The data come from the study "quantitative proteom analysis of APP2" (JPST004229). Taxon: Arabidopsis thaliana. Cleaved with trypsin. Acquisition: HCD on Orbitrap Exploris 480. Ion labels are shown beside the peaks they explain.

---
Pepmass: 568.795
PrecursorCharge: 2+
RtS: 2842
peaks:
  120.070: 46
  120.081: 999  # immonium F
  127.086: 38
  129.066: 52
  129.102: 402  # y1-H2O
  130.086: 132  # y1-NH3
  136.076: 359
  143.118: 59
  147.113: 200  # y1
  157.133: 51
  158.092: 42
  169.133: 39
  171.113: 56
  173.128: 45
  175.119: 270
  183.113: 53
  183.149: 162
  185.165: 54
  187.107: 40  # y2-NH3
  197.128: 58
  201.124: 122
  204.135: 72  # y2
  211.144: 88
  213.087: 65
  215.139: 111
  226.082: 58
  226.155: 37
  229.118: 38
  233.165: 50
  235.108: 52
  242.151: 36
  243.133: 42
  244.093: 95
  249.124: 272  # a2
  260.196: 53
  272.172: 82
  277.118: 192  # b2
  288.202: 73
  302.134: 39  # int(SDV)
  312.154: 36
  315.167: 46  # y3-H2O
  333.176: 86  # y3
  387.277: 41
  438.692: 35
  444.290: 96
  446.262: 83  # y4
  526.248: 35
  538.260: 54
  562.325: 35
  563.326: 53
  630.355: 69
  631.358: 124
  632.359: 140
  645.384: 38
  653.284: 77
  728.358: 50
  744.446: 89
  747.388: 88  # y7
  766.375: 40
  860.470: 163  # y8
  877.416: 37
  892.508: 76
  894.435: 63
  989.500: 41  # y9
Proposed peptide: FELSDVIEGK [0.95]
PTMs: none | Formula: C51H81N11O18 | Calculated mass: 1135.5761 Da | Share of listed intensity explained: 44% | Backbone bonds with an ion: 7 of 9 | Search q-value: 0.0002 | Residues the ladder does not order: S4-V6